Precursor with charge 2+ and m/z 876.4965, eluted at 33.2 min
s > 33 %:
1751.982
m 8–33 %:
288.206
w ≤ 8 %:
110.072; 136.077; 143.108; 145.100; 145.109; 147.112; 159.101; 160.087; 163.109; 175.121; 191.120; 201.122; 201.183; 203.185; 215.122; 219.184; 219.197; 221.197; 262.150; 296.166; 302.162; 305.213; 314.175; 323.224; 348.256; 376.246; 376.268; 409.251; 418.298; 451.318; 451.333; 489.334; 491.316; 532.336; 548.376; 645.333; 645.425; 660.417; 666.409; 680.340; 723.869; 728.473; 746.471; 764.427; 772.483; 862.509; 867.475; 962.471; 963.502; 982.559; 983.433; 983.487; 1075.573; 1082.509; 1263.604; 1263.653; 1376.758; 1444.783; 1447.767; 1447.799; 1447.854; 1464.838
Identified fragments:
175.12	y1
288.21	y2
962.47	y9
1075.57	y10
1263.65	y12
1376.76	y13
376.25	b1
489.33	b2
772.48	b5-H2O
1447.77	b12-NH3
348.26	a1
548.38	a3
867.48	precursor-H2O++
1751.98	precursor
305.21	intact tag
Assignment: (+304.21)-ALSTLSSISQGDLR
Confidence in the match: 90%
Modifications: an iTRAQ 8-plex tag on the N-terminus
Chemical formula: C67[13C]7H130N21[15N]O26
Monoisotopic mass: 1750.9732 Da
Precursor error: +3.0 ppm
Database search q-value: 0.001
Measured neutral mass: 1750.978 Da

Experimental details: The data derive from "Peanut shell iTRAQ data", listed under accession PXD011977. The sample derives from Arachis hypogaea. Sample details: run type: fraction series; material: shell; extract: high-pH reversed-phase peptide fraction; itraq channels: mixed treatment conditions. Protease: trypsin. The instrument in this experiment was TripleTOF 5600.